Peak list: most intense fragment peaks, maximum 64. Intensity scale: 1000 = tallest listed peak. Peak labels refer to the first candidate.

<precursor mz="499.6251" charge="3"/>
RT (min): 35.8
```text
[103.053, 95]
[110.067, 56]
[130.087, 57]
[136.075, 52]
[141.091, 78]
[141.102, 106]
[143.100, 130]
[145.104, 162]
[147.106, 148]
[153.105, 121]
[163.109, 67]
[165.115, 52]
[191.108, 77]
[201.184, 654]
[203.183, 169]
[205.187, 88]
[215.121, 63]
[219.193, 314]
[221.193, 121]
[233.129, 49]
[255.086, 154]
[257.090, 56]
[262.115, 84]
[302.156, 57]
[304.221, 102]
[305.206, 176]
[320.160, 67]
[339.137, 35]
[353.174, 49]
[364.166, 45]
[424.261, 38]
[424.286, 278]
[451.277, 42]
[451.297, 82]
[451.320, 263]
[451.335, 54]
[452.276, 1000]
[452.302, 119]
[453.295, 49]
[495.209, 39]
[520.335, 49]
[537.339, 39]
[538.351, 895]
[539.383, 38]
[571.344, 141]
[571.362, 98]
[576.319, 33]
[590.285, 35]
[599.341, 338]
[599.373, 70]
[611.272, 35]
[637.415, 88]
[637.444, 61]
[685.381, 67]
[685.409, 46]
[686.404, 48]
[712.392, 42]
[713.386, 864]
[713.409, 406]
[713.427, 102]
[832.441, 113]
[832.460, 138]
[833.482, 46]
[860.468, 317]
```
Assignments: y1 +K(itraq8) 451.320 | y2 +S 538.351 | y3 +V 637.415 | b1 +(itraq8)-F 452.276 | b2 +F 599.341 | b3 +N 713.386 | b4 +F 860.468 | y2-H2O 520.335 | a1 424.286 | a2 571.362 | a3 685.409 | a4 832.460 | internal FN 262.115
Peptide: (itraq8)-FFNFVSK(itraq8)
Certainty: 99%
Alternative assignments: none found
PTMs: an iTRAQ 8-plex tag on the N-terminus and an iTRAQ 8-plex tag on K7
Elemental formula: C59[13C]14H109N15[15N]2O16
Mass error: -7.6 ppm
Order taken from the database: none

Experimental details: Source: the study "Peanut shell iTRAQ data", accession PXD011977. This sample is of Arachis hypogaea origin. Sample conditions: run type: fraction series; material: shell; extract: high-pH reversed-phase peptide fraction; itraq channels: mixed treatment conditions. Enzyme: trypsin. The spectra were recorded on TripleTOF 5600.